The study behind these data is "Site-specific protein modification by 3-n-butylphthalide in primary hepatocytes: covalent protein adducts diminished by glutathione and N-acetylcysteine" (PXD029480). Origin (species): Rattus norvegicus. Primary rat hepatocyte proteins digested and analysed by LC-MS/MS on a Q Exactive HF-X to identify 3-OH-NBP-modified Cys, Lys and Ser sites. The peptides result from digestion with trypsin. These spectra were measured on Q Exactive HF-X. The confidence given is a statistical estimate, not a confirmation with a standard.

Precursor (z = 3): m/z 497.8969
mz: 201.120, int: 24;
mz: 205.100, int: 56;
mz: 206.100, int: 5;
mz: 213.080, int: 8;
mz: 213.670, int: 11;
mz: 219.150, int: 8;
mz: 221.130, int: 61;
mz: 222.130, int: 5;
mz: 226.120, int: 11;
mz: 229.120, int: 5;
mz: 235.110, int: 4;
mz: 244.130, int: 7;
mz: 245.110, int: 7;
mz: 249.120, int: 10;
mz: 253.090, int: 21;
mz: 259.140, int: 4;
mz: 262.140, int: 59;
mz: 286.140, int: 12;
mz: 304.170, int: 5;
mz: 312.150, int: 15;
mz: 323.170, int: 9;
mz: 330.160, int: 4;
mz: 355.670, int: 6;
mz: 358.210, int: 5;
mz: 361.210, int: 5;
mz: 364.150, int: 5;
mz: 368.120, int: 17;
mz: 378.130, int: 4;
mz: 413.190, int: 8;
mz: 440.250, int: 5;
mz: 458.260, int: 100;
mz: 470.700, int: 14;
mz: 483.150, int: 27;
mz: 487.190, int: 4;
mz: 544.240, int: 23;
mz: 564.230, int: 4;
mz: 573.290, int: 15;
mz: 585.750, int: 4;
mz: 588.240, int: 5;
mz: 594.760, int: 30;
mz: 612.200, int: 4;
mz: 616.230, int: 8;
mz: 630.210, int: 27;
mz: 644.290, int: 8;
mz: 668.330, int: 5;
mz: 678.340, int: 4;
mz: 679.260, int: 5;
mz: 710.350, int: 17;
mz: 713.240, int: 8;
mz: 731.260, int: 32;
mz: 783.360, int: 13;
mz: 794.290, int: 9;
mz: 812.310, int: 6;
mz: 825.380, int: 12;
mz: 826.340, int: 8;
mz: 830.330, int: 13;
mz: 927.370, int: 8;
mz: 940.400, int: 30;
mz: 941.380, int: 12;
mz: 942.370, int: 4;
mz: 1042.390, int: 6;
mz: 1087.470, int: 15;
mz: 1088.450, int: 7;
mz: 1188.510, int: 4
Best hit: GFVTFDDHDPVDK (very high)
Mods: none | Molecular formula: C67H94N16O23 | Monoisotopic mass: 1490.6678 Da | Precursor error: +0.7 ppm | Matched intensity: 54% | Backbone bonds with an ion: 10 of 12 | Observed mass: 1490.669 Da | Residues whose order the peaks leave open: G1-F2, D12-K13
Explained peaks:
mz: 201.120, int: 24 unassigned;
mz: 205.100, int: 56 b_2;
mz: 206.100, int: 5 unassigned;
mz: 213.080, int: 8 unassigned;
mz: 213.670, int: 11 unassigned;
mz: 219.150, int: 8 unassigned;
mz: 221.130, int: 61 unassigned;
mz: 222.130, int: 5 unassigned;
mz: 226.120, int: 11 unassigned;
mz: 229.120, int: 5 unassigned;
mz: 235.110, int: 4 unassigned;
mz: 244.130, int: 7 y_2-H2O;
mz: 245.110, int: 7 y_2-NH3;
mz: 249.120, int: 10 unassigned;
mz: 253.090, int: 21 unassigned;
mz: 259.140, int: 4 unassigned;
mz: 262.140, int: 59 y_2;
mz: 286.140, int: 12 unassigned;
mz: 304.170, int: 5 b_3;
mz: 312.150, int: 15 unassigned;
mz: 323.170, int: 9 unassigned;
mz: 330.160, int: 4 unassigned;
mz: 355.670, int: 6 y_6^2;
mz: 358.210, int: 5 unassigned;
mz: 361.210, int: 5 y_3;
mz: 364.150, int: 5 int. TFD;
mz: 368.120, int: 17 int. DDH;
mz: 378.130, int: 4 int. FDD;
mz: 413.190, int: 8 y_7^2;
mz: 440.250, int: 5 y_4-H2O;
mz: 458.260, int: 100 y_4;
mz: 470.700, int: 14 y_8^2;
mz: 483.150, int: 27 int. DDHD;
mz: 487.190, int: 4 unassigned;
mz: 544.240, int: 23 y_9^2;
mz: 564.230, int: 4 unassigned;
mz: 573.290, int: 15 y_5;
mz: 585.750, int: 4 y_10-H2O^2;
mz: 588.240, int: 5 unassigned;
mz: 594.760, int: 30 y_10^2;
mz: 612.200, int: 4 unassigned;
mz: 616.230, int: 8 unassigned;
mz: 630.210, int: 27 unassigned;
mz: 644.290, int: 8 y_11^2;
mz: 668.330, int: 5 unassigned;
mz: 678.340, int: 4 unassigned;
mz: 679.260, int: 5 unassigned;
mz: 710.350, int: 17 y_6;
mz: 713.240, int: 8 unassigned;
mz: 731.260, int: 32 unassigned;
mz: 783.360, int: 13 unassigned;
mz: 794.290, int: 9 unassigned;
mz: 812.310, int: 6 unassigned;
mz: 825.380, int: 12 y_7;
mz: 826.340, int: 8 unassigned;
mz: 830.330, int: 13 unassigned;
mz: 927.370, int: 8 unassigned;
mz: 940.400, int: 30 y_8;
mz: 941.380, int: 12 unassigned;
mz: 942.370, int: 4 unassigned;
mz: 1042.390, int: 6 unassigned;
mz: 1087.470, int: 15 y_9;
mz: 1088.450, int: 7 unassigned;
mz: 1188.510, int: 4 y_10